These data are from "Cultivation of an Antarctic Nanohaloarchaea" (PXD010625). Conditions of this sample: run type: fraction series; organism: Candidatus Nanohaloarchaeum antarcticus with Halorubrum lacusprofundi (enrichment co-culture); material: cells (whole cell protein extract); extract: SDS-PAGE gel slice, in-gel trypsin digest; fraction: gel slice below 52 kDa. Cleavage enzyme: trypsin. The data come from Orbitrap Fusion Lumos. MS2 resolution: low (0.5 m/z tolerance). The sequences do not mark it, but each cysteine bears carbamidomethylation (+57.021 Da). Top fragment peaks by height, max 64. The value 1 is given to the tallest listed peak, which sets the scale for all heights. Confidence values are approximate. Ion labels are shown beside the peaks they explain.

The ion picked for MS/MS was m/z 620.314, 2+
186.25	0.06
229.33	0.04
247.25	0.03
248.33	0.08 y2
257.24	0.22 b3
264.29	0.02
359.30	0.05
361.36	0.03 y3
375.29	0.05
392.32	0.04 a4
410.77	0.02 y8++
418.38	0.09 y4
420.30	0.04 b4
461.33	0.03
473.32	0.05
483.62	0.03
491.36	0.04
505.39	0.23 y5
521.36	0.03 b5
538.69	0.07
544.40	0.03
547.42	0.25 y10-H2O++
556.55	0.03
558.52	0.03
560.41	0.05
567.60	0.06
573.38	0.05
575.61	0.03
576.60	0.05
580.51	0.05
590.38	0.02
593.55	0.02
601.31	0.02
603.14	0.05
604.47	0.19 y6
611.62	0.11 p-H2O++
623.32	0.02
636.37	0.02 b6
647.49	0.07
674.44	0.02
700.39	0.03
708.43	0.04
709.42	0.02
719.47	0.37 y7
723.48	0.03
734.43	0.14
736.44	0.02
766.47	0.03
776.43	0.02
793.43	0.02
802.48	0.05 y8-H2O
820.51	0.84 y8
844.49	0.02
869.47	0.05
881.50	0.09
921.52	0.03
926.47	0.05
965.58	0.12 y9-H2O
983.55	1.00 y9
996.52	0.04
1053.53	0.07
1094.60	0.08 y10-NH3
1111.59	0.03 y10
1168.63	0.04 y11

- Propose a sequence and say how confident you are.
  #1 AGQYTDVSGITK: firm, 99%